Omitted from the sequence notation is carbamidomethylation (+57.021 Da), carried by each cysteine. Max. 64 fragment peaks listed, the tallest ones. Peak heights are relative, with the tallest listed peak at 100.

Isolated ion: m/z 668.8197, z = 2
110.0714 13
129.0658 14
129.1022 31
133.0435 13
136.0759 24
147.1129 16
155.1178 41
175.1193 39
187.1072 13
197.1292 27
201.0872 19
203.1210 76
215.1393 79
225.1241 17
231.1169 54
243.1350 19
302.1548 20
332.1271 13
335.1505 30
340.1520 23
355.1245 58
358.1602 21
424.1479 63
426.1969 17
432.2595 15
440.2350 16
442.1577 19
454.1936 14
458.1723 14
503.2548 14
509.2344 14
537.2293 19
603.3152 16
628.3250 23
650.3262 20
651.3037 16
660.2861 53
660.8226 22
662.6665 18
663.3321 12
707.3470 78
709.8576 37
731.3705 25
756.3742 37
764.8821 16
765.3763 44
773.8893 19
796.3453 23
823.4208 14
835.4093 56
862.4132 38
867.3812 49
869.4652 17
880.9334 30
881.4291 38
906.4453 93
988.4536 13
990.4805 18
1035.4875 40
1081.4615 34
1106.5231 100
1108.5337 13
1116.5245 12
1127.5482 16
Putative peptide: VMAEAQGFQEAR
Match confidence: secure, 99%
PTMs: none | Error: +0.5 ppm | Bonds covered: 8 of 11 | From protein: Tumor necrosis factor receptor superfamily member 1B (Tnfrsf1b, P25119) | Organism: Mus musculus | Neutral mass: 1335.625 Da
Fragment annotation: y1 at 175.12; a2 at 203.12; b2 at 231.12; b3 at 302.15; internal MAE at 332.13; y4 at 503.25; y5 at 650.33; y6 at 707.35; y7 at 835.41; y8 at 906.45; y9 at 1035.49; y10 at 1106.52

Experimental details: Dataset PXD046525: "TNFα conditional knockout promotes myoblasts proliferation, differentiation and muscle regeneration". The specimen is from Mus musculus. Conditions of this sample: material: primary myoblasts; genotype: floxed control (Tnf flox); time: 2 days differentiation; extract: cytoplasmic protein fraction. The proteins were cleaved with trypsin. Acquired on Orbitrap Exploris 480 with HCD.